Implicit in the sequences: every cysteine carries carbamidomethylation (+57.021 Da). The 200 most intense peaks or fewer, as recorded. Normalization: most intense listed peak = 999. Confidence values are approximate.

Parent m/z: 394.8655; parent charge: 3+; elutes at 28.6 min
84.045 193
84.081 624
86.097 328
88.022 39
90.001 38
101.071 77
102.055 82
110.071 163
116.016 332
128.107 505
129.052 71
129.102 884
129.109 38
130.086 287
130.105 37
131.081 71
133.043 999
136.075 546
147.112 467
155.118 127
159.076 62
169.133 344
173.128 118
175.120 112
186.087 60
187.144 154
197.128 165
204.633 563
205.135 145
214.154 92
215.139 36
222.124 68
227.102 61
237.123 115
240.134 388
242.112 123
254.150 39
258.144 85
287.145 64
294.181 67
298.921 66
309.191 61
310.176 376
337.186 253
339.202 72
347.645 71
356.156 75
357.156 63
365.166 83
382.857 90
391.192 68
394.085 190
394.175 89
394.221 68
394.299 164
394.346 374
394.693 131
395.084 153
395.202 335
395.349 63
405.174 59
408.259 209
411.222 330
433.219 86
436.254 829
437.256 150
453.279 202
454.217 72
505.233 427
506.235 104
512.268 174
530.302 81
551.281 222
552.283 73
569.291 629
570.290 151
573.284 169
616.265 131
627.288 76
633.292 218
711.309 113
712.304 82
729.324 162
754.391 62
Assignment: EKPVCGTTYK, 99%
PTMs: only the fixed ones; Formula: C51H83N13O17S; Theoretical neutral mass: 1181.5751 Da; Precursor mass error: -0.3 ppm; Explained intensity: 51%; Cleavages seen: 7 of 9; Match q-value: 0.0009; Protein match: Caprin-1 (CAPRIN1, Q14444); Neutral mass: 1181.575 Da; Residues the ladder does not order: E1-K2, P3-V4
Marked peaks: 147.112 y1+ | 310.176 y2+ | 411.222 y3+ | 512.268 y4+ | 569.291 y5+ | 729.324 y6+ | 365.166 y6++ | 258.144 b2+ | 129.102 y1-H2O+ | 130.086 y1-NH3+ | 551.281 y5-H2O+ | 711.309 y6-H2O+ | 356.156 y6-H2O++ | 454.217 y8-H2O++ | 240.134 b2-H2O+ | 337.186 b3-H2O+ | 436.254 b4-H2O+ | 102.055 a1+ | 357.156 internal PVC | 84.045 immonium E-H2O | 84.081 immonium K-NH3 | 133.043 immonium C(cam) | 136.075 immonium Y | 130.105 y1-H2O+ isotope | 437.256 b4-H2O+ isotope | 552.283 y5-H2O+ isotope | 570.290 y5+ isotope

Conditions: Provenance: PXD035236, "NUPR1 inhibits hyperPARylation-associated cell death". Origin (species): Homo sapiens. Conditions of this sample: strain: MiaPaCa-2; material: cell lysate immunoprecipitate; genotype: GFP-NUPR1 overexpression; treatment: control (complete DMEM); time: 24 h; extract: anti-GFP immunoprecipitation (GFP-Trap). Enzyme used for proteolysis: trypsin. Fragmentation by HCD; spectra measured on Q Exactive Plus.